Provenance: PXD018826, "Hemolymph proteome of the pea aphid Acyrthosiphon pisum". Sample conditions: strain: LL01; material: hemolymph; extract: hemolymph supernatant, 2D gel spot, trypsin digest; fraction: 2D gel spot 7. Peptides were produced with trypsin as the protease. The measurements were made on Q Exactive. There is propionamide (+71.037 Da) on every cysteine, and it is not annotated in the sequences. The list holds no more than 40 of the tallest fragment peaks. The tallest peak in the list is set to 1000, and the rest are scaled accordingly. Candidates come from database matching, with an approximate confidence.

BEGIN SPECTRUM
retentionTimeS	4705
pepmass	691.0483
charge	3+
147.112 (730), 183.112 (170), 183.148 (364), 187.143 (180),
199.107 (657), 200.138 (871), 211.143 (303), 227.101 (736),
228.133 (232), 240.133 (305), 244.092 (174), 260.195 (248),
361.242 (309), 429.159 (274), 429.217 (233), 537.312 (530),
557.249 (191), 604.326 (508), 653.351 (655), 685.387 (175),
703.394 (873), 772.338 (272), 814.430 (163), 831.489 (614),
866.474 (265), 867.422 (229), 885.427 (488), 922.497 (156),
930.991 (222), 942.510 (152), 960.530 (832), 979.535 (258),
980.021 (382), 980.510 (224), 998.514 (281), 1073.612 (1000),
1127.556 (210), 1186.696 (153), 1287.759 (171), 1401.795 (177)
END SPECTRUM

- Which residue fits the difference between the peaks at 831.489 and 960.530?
  The observed gap, 129.041, agrees with the residue mass of glutamate (E), 129.043.

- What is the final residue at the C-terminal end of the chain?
  The residue is lysine (K).

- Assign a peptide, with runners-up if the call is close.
  IPESDKNTILEKVNETIK, confident

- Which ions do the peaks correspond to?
  147.112	y(1)+
260.195	y(2)+
361.242	y(3)+
604.326	y(5)+
703.394	y(6)+
831.489	y(7)+
960.530	y(8)+
1073.612	y(9)+
537.312	y(9)++
1186.696	y(10)+
1401.795	y(12)+
866.474	y(15)++
930.991	y(16)++
653.351	y(17)+++
211.143	b(2)+
885.427	b(8)+
998.514	b(9)+
685.387	y(6)-H2O+
867.422	b(8)-H2O+
183.148	a(2)+
199.107	internal-PE-CO
227.101	internal-PE
244.092	internal-NE
429.159	internal-PESD
557.249	internal-PESDK